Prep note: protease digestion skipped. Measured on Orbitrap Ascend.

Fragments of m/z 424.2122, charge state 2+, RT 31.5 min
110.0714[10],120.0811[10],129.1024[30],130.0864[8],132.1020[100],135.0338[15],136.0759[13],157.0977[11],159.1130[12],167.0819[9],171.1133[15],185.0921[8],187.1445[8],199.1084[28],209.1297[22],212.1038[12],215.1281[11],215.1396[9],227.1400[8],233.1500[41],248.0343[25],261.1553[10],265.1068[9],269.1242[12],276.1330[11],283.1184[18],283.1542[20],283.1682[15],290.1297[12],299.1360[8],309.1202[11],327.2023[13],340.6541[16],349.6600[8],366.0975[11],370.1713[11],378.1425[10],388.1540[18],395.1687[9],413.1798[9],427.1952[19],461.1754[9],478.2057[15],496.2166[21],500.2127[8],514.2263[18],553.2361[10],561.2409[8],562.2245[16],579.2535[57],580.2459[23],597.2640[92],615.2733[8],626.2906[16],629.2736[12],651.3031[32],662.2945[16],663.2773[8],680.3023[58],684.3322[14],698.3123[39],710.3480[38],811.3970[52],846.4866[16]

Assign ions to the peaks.
132.1020 is y1 | 171.1133 is a2 | 199.1084 is b2 | 215.1396 is y2-H2O | 233.1500 is y2 | 269.1242 is internal-PNG | 370.1713 is b4 | 413.1798 is internal-PNGGS | 427.1952 is b5 | 496.2166 is b6-H2O | 514.2263 is b6 | 597.2640 is b7-H2O | 615.2733 is b7 | 698.3123 is b8-H2O

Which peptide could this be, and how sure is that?
TPNGGSTTL - 99%

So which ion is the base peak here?
The ion observed at m/z 132.1020 is y1. It represents the last residue (L), charge 1+.

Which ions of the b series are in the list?
b2, b4, b5, b6 and b7.